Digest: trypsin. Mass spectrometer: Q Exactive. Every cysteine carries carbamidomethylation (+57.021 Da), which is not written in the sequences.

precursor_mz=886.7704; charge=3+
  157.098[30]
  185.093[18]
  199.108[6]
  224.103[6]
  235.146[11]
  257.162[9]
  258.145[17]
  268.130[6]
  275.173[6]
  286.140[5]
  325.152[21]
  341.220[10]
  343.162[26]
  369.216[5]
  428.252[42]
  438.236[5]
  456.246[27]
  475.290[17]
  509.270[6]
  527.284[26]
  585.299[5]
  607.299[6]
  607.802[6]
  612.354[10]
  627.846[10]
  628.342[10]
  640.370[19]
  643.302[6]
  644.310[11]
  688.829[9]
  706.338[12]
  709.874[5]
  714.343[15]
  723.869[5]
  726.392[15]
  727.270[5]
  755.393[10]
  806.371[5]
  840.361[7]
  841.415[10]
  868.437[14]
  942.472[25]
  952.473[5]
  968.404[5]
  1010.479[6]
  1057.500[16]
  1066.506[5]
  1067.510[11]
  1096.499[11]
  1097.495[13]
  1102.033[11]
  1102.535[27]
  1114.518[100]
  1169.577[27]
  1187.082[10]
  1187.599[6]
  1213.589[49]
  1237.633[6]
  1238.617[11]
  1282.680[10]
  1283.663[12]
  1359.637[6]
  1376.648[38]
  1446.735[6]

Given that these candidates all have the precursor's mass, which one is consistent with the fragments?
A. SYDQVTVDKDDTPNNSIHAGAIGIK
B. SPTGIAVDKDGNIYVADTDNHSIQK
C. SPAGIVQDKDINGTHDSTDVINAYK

SPTGIAVDKDGNIYVADTDNHSIQK, labeled B. In terms of matched b and y ions, the counts are 0 for A, 16 for B and 4 for C.

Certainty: very high, 99%
Explained peaks:
| m/z | ion |
|---|---|
| 157.098 | a2 |
| 185.093 | b2 |
| 257.162 | y2-H2O |
| 258.145 | a3 |
| 268.130 | b3-H2O |
| 275.173 | y2 |
| 286.140 | b3 |
| 325.152 | b4-H2O |
| 341.220 | int GIAV |
| 343.162 | b4 |
| 369.216 | int PTGI |
| 428.252 | a5 |
| 438.236 | b5-H2O |
| 456.246 | b5 |
| 475.290 | y4 |
| 509.270 | b6-H2O |
| 527.284 | b6 |
| 612.354 | y5 |
| 726.392 | y6 |
| 841.415 | y7 |
| 942.472 | y8 |
| 1057.500 | y9 |
| 1066.506 | y19++ |
| 1102.033 | y20++ |
| 1102.535 | y20++ M+1 |
| 1187.082 | y22++ |
| 1237.633 | y23++ |